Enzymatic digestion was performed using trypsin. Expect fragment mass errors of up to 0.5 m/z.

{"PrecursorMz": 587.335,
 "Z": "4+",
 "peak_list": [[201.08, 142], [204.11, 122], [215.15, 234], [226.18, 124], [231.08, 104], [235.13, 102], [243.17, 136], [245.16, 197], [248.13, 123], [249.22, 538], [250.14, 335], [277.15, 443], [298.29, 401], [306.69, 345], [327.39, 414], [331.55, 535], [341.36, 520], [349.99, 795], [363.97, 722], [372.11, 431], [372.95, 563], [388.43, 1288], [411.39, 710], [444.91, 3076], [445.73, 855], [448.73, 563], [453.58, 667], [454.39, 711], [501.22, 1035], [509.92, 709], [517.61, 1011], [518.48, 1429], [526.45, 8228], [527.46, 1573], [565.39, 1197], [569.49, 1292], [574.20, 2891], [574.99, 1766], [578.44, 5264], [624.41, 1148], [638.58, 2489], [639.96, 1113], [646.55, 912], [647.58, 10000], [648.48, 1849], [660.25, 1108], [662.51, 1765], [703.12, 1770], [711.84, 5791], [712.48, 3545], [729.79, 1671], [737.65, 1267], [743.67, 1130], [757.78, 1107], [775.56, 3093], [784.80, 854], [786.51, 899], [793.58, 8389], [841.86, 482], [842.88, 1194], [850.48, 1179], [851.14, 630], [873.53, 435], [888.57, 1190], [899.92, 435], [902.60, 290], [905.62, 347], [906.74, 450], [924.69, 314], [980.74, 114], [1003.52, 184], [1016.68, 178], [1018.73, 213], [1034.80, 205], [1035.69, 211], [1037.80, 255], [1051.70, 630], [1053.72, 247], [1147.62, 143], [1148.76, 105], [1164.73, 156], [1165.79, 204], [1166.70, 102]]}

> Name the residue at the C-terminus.
The residue is arginine (R).

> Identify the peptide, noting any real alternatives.
K[+8.0142]K[+8.0142]FNLNYEEIYILNHILR[+10.0083]
Certainty: 0.99
Not ruled out: none close

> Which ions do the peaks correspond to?
m/z 298.29: y2
m/z 388.43: y6++
m/z 411.39: y3
m/z 444.91: y7++
m/z 526.45: y8++
m/z 638.58: y10-H2O++
m/z 647.58: b5 or y10++
m/z 662.51: y5
m/z 703.12: y11-H2O++
m/z 711.84: y11++
m/z 729.79: b11++
m/z 737.65: y17+++
m/z 743.67: b6-H2O
m/z 775.56: y6
m/z 786.51: b12++
m/z 793.58: y12++
m/z 842.88: b13++
m/z 850.48: y13++
m/z 888.57: y7
m/z 924.69: b7
m/z 1035.69: b8-H2O
m/z 1037.80: y16++
m/z 1051.70: y8
m/z 1053.72: b8

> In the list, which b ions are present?
b7, b8, b11, b12 and b13.

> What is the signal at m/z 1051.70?
Ion: y8. m/z: 1051.70. Corresponds to the last 8 residues (YILNHILR), charge 1+.

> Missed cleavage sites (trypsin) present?
There are none.